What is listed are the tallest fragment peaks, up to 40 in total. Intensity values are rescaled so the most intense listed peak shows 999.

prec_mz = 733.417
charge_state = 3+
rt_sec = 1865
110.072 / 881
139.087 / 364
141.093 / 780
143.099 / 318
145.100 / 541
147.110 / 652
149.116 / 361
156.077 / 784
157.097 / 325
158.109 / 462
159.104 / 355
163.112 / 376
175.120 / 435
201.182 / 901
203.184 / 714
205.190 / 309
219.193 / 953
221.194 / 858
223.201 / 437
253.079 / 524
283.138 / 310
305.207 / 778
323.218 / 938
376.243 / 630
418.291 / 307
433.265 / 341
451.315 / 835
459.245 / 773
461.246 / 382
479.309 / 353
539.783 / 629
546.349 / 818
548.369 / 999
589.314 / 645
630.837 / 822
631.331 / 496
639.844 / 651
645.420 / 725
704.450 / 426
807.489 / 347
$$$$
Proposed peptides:
1) (+304.21)-RVDMQSGVTITASPK(+304.21)	90%
Modified residues: an iTRAQ 8-plex tag on the N-terminus and an iTRAQ 8-plex tag on K15
Explained intensity: 26%
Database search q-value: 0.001
From protein: Large ribosomal subunit protein uL6 (C7M84_012388, A0A3R7M1R2)
Protein's organism: Penaeus vannamei
Order not fixed by the main ion series: R1-G7, T11-S13
Labelled peaks: 451.315 is y(1), 459.245 is b(5)-17^2, 539.783 is b(7)^2, 548.369 is y(2), 589.314 is b(8)^2, 630.837 is b(9)-18^2, 631.331 is b(9)-17^2, 639.844 is b(9)^2, 807.489 is y(5)

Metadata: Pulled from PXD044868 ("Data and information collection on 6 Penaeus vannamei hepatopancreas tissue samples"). The sample is from Penaeus vannamei. Digestion: trypsin. Recorded on Q Exactive HF.